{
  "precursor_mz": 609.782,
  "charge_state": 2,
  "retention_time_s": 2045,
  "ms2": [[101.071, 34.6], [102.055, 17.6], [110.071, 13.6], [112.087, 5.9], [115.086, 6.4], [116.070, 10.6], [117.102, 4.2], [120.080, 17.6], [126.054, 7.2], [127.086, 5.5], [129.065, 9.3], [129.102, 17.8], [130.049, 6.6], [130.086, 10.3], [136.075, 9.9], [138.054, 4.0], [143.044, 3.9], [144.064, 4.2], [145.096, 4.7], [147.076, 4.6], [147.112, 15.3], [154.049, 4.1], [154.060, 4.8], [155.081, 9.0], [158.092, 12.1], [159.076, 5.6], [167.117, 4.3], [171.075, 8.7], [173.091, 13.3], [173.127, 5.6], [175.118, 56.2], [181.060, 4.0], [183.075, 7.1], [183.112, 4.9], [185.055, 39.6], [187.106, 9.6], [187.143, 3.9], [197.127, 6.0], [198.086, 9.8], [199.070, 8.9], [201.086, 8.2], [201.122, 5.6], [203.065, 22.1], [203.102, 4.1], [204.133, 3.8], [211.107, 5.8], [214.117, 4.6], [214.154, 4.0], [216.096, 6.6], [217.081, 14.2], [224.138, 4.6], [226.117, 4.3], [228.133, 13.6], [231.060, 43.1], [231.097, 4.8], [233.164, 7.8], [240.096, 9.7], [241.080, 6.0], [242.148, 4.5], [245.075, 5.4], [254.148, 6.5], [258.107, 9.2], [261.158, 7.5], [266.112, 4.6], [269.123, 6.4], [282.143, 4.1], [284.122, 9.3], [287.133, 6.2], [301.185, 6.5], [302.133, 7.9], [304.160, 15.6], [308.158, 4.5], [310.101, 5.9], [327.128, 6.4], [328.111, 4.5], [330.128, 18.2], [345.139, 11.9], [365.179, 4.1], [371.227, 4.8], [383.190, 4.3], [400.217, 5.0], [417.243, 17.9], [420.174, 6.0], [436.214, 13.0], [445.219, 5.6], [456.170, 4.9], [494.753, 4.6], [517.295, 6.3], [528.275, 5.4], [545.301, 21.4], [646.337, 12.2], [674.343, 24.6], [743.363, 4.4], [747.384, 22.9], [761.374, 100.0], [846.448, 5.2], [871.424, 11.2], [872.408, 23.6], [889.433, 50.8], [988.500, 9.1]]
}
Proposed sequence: DDVQSEQLER [confident, 99%]
Molecular formula: C48H79N15O22; Theoretical neutral mass: 1217.5524 Da; Explained intensity: 57%; Bond coverage: 8 of 9; Protein's organism: Brugia malayi
Peaks accounted for:
Imm-Q 101.071
Imm-E 102.055
Imm-R-NH3 112.087
y(1)-NH3 158.092
y(1) 175.118
int(QS-H2O) 198.086
int(SE-H2O) 199.070
a(2) 203.065
int(QL-CO) 214.154
int(QS) 216.096
int(SE) 217.081
int(VQ) 228.133
b(2) 231.060
int(EQ-H2O) 240.096
int(QL) 242.148
int(EQ) 258.107
y(2)-NH3 287.133
a(3) 302.133
y(2) 304.160
int(QSE-H2O) 327.128
b(3) 330.128
int(QSE) 345.139
y(3)-NH3 400.217
y(3) 417.243
y(7)-H2O 2+ 436.214
y(7) 2+ 445.219
y(8) 2+ 494.753
y(4)-NH3 528.275
y(4) 545.301
y(5) 674.343
y(6)-H2O 743.363
y(6) 761.374
y(7)-H2O 871.424
y(7)-NH3 872.408
y(7) 889.433
y(8) 988.500

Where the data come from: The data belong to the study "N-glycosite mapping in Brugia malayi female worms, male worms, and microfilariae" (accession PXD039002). This sample is of Brugia malayi origin. Sample conditions: material: microfilariae; time: microfilariae; treatment: PNGase F deglycosylation in 18O water; extract: total tryptic peptides (no enrichment). The sample was digested using trypsin. The instrument was Q Exactive, and the fragmentation method was HCD.